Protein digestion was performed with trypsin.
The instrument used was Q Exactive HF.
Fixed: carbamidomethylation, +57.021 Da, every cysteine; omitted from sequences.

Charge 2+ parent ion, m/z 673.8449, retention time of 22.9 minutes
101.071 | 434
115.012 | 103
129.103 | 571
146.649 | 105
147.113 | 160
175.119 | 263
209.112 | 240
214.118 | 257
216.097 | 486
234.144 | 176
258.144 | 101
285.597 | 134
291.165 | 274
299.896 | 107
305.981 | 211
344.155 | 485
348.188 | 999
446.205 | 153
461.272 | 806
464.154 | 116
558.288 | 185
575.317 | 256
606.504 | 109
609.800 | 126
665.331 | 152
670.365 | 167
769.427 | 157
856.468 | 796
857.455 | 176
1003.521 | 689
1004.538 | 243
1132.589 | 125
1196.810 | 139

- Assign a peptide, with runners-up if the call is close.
  1. TNQFSVTRHEK, 0.99

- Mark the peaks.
  147.113 [y1 +K] | 670.365 [y5] | 769.427 [y6 +V] | 856.468 [y7 +S] | 1003.521 [y8 +F] | 216.097 [b2 +TN] | 344.155 [b3 +Q] | 129.103 [y1-H2O] | 258.144 [y2-H2O] | 665.331 [prec-NH3++] | 101.071 [imm. Q]